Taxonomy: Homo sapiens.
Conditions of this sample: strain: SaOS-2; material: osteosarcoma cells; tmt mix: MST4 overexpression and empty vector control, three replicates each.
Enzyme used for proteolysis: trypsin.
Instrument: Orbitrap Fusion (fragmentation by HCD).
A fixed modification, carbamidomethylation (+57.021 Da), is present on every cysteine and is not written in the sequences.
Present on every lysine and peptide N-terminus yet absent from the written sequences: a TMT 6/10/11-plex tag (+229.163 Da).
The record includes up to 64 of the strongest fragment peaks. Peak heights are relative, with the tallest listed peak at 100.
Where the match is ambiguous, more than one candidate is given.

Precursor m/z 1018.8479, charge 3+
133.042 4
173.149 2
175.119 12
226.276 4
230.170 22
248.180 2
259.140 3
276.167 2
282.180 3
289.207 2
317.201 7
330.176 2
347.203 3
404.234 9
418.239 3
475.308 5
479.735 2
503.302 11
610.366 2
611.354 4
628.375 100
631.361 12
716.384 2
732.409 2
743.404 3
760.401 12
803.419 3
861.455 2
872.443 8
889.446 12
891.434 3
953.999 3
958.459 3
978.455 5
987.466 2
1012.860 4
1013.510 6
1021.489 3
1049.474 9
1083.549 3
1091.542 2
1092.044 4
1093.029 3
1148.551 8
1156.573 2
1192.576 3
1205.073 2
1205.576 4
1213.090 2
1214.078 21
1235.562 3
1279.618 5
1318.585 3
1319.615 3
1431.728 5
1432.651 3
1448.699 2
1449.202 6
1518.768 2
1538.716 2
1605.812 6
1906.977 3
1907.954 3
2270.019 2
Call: SSVQEECVSTISSSKDEDPLAATR [high]
Cleavages seen: 19 of 23; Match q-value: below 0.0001; Residues the ladder does not order: T10-I11, S14-K15, P19-L20
Marked peaks:
imm. C(cam)	133.04
y1	175.12
intact tag	230.17
y2-17	259.14
y2	276.17
internal PLA	282.18
a1	289.21
b1	317.20
y3-17	330.18
y3	347.20
b2	404.23
y4	418.24
a3	475.31
b3	503.30
y6-18	610.37
y6-17	611.35
y6	628.38
b4	631.36
y11^2	716.38
a5	732.41
y7	743.40
b5	760.40
y13^2	803.42
a6	861.46
y8	872.44
b6	889.45
y16^2	954.00
y9	987.47
b7	1049.47
y18^2	1083.55
b16^2	1092.04
b8	1148.55
b17^2	1156.57
b18-18^2	1205.07
b18-17^2	1205.58
b18^2	1214.08
b9	1235.56
y13	1605.81
y16	1906.98